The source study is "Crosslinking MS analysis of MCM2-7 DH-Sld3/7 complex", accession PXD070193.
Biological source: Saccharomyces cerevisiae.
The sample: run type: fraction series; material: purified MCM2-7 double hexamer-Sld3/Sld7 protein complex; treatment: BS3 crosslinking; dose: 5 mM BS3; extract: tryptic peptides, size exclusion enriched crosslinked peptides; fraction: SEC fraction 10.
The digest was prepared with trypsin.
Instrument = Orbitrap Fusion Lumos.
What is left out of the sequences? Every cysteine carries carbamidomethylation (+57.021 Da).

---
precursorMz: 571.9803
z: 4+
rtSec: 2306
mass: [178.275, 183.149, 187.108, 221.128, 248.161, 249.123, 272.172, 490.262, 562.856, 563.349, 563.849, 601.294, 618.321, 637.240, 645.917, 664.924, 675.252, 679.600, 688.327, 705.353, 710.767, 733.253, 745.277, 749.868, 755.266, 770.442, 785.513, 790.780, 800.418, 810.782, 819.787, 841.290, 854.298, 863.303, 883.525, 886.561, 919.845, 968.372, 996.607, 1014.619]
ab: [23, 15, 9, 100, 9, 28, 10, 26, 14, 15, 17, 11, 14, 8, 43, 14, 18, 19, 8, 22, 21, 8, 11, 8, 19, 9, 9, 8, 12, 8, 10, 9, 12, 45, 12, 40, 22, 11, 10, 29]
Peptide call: TFTPLSECTSEECSQNQTK plus a calcium ion in place of two protons (+37.947 Da), site not determined
Confidence in the match: strong, 90%
Source protein: DNA replication licensing factor MCM7 (MCM7, P38132)
Fragment assignments:
  221.128 a2
  248.161 y2
  249.123 b2
  490.262 y4
  601.294 y5-NH3
  618.321 y5
  675.252 y11++
  688.327 y6-NH3
  705.353 y6
  755.266 y12++
  810.782 y13-H2O++
  819.787 y13++
  854.298 y14-H2O++
  863.303 y14++
  919.845 y15++
  968.372 y16++